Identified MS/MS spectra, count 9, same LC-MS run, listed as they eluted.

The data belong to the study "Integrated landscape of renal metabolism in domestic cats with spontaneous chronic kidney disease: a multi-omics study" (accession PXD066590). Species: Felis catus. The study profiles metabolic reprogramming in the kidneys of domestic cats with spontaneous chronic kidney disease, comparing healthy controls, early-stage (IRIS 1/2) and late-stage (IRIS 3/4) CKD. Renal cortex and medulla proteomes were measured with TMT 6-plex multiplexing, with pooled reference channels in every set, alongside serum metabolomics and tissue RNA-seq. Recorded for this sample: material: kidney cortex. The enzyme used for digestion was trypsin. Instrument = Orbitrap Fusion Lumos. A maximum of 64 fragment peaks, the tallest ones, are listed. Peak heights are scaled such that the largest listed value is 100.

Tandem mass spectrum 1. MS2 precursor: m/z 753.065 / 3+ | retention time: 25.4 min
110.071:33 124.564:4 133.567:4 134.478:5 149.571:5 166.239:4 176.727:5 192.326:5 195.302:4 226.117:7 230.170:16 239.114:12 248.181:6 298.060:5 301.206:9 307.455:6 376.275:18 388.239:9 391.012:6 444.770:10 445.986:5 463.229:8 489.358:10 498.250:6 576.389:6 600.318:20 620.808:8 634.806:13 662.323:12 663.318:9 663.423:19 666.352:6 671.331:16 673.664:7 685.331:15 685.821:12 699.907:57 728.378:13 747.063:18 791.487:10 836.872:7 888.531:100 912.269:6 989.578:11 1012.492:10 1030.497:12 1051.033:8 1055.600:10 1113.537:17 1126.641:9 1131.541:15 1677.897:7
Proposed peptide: (tmt)-ASPDQNTSTHTPQSSLK(tmt)
Match confidence: 0.99
Intensity explained: 63%; Taxon: Felis catus; Observed mass: 2256.173 Da
Fragment matches: y1 +K(tmt) (376.275) | y2 +L (489.358) | y3 +S (576.389) | y4 +S (663.423) | y5 +Q (791.487) | y6 +P (888.531) | y6++ (444.770) | y7 +T (989.578) | y8 +H (1126.641) | b1 +(tmt)-A (301.206) | b2 +S (388.239) | b4 +PD (600.318) | b5 +Q (728.378) | b8 +NTS (1030.497) | b9 +T (1131.541) | b10++ +H (634.806) | b11++ +T (685.331) | b8-H2O (1012.492) | b9-H2O (1113.537) | precursor-H2O+++ (747.063) | int PQ (226.117) | int TH (239.114) | immonium H (110.071) | tag ion (230.170)

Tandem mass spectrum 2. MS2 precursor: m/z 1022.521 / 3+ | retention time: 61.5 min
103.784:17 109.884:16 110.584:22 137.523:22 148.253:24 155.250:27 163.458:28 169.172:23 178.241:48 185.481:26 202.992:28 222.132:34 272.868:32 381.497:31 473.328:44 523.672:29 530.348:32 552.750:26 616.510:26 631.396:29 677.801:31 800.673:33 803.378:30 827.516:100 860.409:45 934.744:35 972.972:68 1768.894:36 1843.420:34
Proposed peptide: (tmt)-REQGYTPSGTGNQNPAGMYPVTGPK(tmt)
Match confidence: 0.90
Intensity explained: 33%; Taxon: Felis catus; Observed mass: 3064.541 Da
Fragment matches: y2 +PK(tmt) (473.328) | y3 +G (530.348) | y4 +T (631.396) | y6 +PV (827.516) | b14++ (860.409) | b17++ +PAG (972.972)

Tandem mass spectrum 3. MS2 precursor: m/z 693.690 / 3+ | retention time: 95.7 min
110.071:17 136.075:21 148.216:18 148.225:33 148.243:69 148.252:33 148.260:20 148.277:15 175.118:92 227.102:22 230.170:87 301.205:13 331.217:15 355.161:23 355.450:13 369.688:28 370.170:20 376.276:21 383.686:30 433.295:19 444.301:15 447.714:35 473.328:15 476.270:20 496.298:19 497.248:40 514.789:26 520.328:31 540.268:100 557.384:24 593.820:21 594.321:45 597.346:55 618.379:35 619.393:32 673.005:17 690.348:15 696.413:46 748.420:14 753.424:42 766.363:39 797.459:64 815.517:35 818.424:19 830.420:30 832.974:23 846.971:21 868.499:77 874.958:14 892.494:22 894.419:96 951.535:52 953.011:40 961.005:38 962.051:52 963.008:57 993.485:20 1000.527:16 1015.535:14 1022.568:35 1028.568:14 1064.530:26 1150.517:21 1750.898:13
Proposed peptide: (tmt)-YM(ox)PEQVAM(ox)ATVTALHR
Match confidence: 0.99
Intensity explained: 45%; Taxon: Felis catus; Observed mass: 2078.048 Da
Fragment matches: y1 +R (175.118) | y4 +ALH (496.298) | y5 +T (597.346) | y6 +V (696.413) | y7 +T (797.459) | y8 +A (868.499) | y9 +M(ox) (1015.535) | b2 +(tmt)-YM(ox) (540.268) | b4 +PE (766.363) | b5 +Q (894.419) | b6 +V (993.485) | b7 +A (1064.530) | y9-CH4SO (951.535) | y10-CH4SO (1022.568) | b2-CH4SO (476.270) | b5-CH4SO (830.420) | b7-CH4SO (1000.527) | int PEQ (355.161) | immonium H (110.071) | immonium Y (136.075) | tag ion (230.170)

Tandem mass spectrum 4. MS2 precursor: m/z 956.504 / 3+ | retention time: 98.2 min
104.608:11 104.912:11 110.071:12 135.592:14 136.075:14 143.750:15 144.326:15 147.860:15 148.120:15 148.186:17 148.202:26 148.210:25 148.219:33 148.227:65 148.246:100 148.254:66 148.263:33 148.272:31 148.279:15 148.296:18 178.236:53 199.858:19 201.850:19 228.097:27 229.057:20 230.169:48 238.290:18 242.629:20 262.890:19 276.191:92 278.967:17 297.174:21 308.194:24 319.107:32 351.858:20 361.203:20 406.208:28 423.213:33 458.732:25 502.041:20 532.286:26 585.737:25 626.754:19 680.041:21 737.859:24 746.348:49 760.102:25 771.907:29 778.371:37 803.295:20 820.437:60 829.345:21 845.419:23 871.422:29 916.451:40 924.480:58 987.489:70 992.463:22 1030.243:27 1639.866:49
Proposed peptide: (tmt)-GTDNEVAALQPPLVQLHEGHPYPR
Match confidence: 0.90
Intensity explained: 26%; Taxon: Felis catus; Observed mass: 2866.490 Da
Fragment matches: y4 (532.286) | y8 (992.463) | y13++ (771.907) | y14 +P (1639.866) | y14++ (820.437) | b5 (746.348) | b6 +V (845.419) | b7 +A (916.451) | b8 +A (987.489) | int PPL (308.194) | immonium H (110.071) | immonium Y (136.075) | tag ion (230.169)

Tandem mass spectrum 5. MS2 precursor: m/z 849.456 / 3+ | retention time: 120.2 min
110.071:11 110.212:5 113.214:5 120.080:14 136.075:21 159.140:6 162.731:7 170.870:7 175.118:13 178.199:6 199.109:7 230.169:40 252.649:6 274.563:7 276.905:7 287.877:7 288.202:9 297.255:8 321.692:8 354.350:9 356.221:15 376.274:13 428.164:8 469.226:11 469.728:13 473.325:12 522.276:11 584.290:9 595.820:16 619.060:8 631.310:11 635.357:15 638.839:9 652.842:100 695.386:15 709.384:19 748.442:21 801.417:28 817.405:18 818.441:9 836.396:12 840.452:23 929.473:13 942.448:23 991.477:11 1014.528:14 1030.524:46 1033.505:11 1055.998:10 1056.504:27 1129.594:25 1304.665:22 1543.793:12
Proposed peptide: (tmt)-IRPDGSSFTNIVTQGIGENGVR
Match confidence: 0.90
Intensity explained: 45%; Taxon: Felis catus; Observed mass: 2545.346 Da
Fragment matches: y1 +R (175.118) | y6 (631.310) | y8 +GI (801.417) | y9 +Q (929.473) | y10 +T (1030.524) | y11 +V (1129.594) | b4++ (356.221) | b9++ (595.820) | b10 +N (1304.665) | b10++ (652.842) | b11++ +I (709.384) | immonium F (120.080) | tag ion (230.169)

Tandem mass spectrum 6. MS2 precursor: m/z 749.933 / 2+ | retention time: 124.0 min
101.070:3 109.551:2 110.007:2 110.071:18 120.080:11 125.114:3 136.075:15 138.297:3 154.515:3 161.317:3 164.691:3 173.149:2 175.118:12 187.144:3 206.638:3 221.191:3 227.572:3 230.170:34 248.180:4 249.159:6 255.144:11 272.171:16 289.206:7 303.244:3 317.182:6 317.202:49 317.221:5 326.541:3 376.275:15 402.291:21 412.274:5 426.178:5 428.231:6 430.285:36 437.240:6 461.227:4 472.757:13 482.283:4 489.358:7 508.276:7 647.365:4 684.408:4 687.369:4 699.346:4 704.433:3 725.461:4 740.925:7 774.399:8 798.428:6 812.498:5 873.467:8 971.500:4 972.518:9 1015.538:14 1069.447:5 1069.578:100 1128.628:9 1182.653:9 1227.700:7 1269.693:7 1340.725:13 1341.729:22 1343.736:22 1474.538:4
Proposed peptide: (tmt)-SIPC(cam)SVAALVPR
Match confidence: 0.99
Intensity explained: 58%; Taxon: Felis catus; Observed mass: 1497.851 Da
Fragment matches: y1 +R (175.118) | y2 +P (272.171) | y7 (725.461) | y8 +S (812.498) | y9 +C(cam) (972.518) | y10 +P (1069.578) | y11 +I (1182.653) | b1 +(tmt)-S (317.202) | b2 +I (430.285) | b4 +PC(cam) (687.369) | b5 +S (774.399) | b6 +V (873.467) | b8 +AA (1015.538) | b9 +L (1128.628) | b10 +V (1227.700) | y2-NH3 (255.144) | b2-H2O (412.274) | a1 (289.206) | a2 (402.291) | precursor-H2O++ (740.925) | tag ion (230.170)

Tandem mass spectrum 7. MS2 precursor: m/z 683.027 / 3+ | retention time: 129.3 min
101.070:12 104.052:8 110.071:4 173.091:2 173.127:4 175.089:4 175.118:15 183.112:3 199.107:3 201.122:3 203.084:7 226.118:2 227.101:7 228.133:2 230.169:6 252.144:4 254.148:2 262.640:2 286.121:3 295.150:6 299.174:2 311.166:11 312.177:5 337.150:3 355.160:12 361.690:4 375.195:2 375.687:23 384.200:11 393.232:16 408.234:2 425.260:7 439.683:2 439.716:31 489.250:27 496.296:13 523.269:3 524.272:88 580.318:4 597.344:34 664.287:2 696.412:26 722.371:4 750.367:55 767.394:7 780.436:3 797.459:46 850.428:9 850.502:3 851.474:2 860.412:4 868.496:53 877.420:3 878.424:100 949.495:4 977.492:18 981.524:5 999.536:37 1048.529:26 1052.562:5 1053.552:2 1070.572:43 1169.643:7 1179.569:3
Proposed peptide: (tmt)-YMPEQVAMATVTALHR
Match confidence: 0.99
Intensity explained: 83%; Taxon: Felis catus; Observed mass: 2046.059 Da
Fragment matches: y1 +R (175.118) | y2 +H (312.177) | y3 +L (425.260) | y4 +A (496.296) | y5 +T (597.344) | y5++ (299.174) | y6 +V (696.412) | y7 +T (797.459) | y8 +A (868.496) | y9 +M (999.536) | y10 +A (1070.572) | y11 +V (1169.643) | b1 +(tmt)-Y (393.232) | b2 +M (524.272) | b4 +PE (750.367) | b5 +Q (878.424) | b6 +V (977.492) | b7 +A (1048.529) | b8 +M (1179.569) | y2-NH3 (295.150) | y3-NH3 (408.234) | y5-NH3 (580.318) | y7-NH3 (780.436) | y8-NH3 (851.474) | y9-H2O (981.524) | y10-H2O (1052.562) | y10-NH3 (1053.552) | b5-H2O (860.412) | a4 (722.371) | a5 (850.428) | a6 (949.495) | int AT (173.091) | int TV-CO (173.127) | int AM-CO (175.089) | int TV-H2O (183.112) | int PE-CO (199.107) | int TV (201.122) | int AM (203.084) | int PE (227.101) | int QV (228.133) | int PEQ-H2O (337.150) | int PEQ (355.160) | immonium Q (101.070) | immonium M (104.052) | immonium H (110.071) | tag ion (230.169)

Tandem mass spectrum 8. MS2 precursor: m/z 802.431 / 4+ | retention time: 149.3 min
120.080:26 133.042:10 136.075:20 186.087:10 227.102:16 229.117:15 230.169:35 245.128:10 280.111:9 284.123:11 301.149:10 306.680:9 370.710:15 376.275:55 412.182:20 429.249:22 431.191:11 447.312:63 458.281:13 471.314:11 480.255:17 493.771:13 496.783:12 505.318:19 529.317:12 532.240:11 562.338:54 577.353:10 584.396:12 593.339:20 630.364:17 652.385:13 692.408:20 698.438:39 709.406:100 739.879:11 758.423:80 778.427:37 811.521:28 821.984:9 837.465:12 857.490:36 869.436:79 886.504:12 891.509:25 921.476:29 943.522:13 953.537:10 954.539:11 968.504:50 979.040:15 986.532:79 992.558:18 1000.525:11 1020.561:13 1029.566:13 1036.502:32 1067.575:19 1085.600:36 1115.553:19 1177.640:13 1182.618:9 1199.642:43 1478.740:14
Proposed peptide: (tmt)-LQLNLVEMK(tmt)DENATLDGGDVLFTGR
Match confidence: 0.99
Intensity explained: 22%; Taxon: Felis catus; Observed mass: 3205.695 Da
Fragment matches: y4 (480.255) | y5 +L (593.339) | y6 +V (692.408) | y9 +GGD (921.476) | y10 +D (1036.502) | b2 +(tmt)-LQ (471.314) | b3 +L (584.396) | b4 +N (698.438) | b5 +L (811.521) | b10++ (821.984) | b11++ +E (886.504) | b12++ +N (943.522) | b13++ +A (979.040) | b14++ +T (1029.566) | b14-H2O++ (1020.561) | immonium F (120.080) | tag ion (230.169)

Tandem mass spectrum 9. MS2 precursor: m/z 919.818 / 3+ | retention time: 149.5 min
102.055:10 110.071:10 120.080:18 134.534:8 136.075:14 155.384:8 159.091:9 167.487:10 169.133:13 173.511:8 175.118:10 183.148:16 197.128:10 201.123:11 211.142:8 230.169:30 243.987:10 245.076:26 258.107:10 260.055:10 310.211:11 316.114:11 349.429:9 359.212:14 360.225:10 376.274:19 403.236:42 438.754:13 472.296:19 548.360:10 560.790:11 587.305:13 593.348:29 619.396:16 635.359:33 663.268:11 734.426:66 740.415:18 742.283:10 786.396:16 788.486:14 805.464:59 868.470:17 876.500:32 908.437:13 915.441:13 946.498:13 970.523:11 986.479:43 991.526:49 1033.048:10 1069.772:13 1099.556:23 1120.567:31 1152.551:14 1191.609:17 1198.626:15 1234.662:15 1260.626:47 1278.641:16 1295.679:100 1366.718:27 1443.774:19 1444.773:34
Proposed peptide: (tmt)-ELYVAADEASIAPVLAEAQAHFGR
Match confidence: 0.99
Intensity explained: 64%; Taxon: Felis catus; Observed mass: 2756.432 Da
Fragment matches: y1 +R (175.118) | y5 (587.305) | y7 +AQ (786.396) | y8 +E (915.441) | y9 +A (986.479) | y10 +L (1099.556) | y11 +V (1198.626) | y12 +P (1295.679) | y13 +A (1366.718) | b1 +(tmt)-E (359.212) | b2 +L (472.296) | b3 +Y (635.359) | b4 +V (734.426) | b5 +A (805.464) | b6 +A (876.500) | b7 +D (991.526) | b8 +E (1120.567) | b9 +A (1191.609) | b10 +S (1278.641) | b10-H2O (1260.626) | int PV-CO (169.133) | int PV (197.128) | int SI (201.123) | int DE (245.076) | int AAD (258.107) | int PVL (310.211) | int ADE (316.114) | immonium E (102.055) | immonium H (110.071) | immonium F (120.080) | immonium Y (136.075) | tag ion (230.169)